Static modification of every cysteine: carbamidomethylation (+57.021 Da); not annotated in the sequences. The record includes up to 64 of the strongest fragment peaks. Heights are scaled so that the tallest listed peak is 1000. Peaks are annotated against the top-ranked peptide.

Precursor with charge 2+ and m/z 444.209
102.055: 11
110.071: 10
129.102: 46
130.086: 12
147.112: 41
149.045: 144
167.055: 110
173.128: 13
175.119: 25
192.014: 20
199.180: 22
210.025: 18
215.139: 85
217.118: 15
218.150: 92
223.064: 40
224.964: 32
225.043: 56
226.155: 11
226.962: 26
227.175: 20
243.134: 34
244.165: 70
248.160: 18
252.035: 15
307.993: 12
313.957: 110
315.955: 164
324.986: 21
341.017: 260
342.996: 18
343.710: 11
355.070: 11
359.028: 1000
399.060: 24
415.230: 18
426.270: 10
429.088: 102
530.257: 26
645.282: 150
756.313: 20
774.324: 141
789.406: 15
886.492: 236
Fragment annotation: 645.28 = y6; 774.32 = y7; 215.14 = a2; 244.17 = y2; 129.10 = y1-H2O; 147.11 = y1; 243.13 = b2; 530.26 = y5; 756.31 = y7-H2O; 415.23 = y4; 130.09 = y1-NH3; 226.16 = y2-H2O; 102.06 = imm(E)
Interpretation: IEDDGNPK [secure, 99%]
Chemical formula: C36H58N10O16
Monoisotopic mass: 886.4032 Da
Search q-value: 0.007
Observed mass: 886.403 Da

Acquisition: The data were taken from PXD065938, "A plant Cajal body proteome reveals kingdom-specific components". The analysed material came from Nicotiana benthamiana. Formaldehyde-fixed leaves; FANS then FAPS of CoilinA-GFP particles, ultracentrifugation; or TurboID biotin labelling with streptavidin enrichment. SDS-PAGE in-gel digestion, C18 StageTips; nanoLC-MS/MS on Exploris 480 (top20 HCD) or Q Exactive HF (top7). Conditions of this sample: material: leaf nuclear fractions and isolated Cajal bodies; extract: fluorescence-activated sorted nuclei and particles, crosslink reversed; method: label-free, Orbitrap Exploris 480, top20 HCD; pooled peak list. Digestion: trypsin. Fragments with a clear isotope pattern were recalculated as singly charged ions.